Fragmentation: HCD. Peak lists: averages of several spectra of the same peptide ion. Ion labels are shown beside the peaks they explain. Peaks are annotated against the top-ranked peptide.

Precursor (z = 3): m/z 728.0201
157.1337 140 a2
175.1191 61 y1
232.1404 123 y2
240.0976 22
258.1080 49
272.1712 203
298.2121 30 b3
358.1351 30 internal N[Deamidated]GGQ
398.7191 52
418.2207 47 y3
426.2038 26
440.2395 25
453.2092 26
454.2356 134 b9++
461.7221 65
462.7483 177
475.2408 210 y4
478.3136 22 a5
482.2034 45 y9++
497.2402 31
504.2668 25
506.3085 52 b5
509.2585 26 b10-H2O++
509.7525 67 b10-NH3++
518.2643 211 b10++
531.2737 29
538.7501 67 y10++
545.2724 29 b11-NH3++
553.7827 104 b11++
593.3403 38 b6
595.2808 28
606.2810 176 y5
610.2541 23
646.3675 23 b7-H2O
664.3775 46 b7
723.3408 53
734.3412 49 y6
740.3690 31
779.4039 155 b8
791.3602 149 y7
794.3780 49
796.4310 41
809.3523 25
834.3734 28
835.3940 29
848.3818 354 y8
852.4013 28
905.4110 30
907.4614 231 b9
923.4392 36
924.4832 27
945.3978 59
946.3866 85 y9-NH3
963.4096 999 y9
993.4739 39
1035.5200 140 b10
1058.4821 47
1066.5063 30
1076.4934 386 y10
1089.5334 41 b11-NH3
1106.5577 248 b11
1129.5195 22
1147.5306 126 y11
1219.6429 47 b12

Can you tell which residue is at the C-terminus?
Arginine, written R.

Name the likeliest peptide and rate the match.
  LAIAHSADQQALN[Deamidated]GGQMGWGR | 99%

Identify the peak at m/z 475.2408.
m/z 475.2408 is y4: the last 4 residues (GWGR), charge 1+.

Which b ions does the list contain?
b3, b5, b6, b7, b8, b9, b10, b11 and b12.

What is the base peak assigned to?
The peak at m/z 963.4096 comes from y9, that is, the last 9 residues (NGGQMGWGR), charge 1+.

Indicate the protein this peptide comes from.
Chaperone SurA (surA, P0ABZ6), residues 215 to 235.